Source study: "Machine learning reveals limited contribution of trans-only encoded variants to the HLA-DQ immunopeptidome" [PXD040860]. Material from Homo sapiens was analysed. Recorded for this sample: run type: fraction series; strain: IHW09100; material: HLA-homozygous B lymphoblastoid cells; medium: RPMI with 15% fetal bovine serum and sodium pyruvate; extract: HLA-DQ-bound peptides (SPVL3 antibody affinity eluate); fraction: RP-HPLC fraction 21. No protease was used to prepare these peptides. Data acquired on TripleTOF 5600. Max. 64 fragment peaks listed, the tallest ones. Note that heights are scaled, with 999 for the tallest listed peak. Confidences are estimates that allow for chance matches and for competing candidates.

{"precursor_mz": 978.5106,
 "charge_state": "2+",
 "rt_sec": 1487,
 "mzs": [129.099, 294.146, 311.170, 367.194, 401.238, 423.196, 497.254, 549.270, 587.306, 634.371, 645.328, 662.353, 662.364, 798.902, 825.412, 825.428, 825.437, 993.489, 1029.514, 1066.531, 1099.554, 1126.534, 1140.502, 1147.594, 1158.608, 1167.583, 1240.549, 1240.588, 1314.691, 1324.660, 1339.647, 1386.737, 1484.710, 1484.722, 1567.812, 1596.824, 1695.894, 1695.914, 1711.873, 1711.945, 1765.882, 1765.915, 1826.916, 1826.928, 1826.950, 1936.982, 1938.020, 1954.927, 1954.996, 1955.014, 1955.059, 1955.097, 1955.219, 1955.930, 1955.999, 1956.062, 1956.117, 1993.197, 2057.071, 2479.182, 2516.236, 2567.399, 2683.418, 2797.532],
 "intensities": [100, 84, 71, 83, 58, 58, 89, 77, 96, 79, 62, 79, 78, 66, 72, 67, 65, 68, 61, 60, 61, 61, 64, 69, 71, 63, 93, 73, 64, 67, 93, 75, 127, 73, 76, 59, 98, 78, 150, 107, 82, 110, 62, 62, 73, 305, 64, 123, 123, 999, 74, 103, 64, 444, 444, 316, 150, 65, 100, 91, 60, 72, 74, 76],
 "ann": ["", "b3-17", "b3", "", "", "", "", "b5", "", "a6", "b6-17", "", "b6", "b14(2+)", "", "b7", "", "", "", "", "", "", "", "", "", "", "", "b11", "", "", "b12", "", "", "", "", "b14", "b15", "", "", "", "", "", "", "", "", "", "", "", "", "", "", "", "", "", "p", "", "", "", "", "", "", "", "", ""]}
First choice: NPVTHIYTAQDVKEVIE 0.90
PTMs: none | Chemical formula: C87H138N22O29 | Theoretical neutral mass: 1955.0000 Da | Error: +3.4 ppm | Share of listed intensity explained: 19% | Backbone bonds with an ion: 8 of 16 | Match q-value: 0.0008 | Organism: Homo sapiens | Measured neutral mass: 1955.007 Da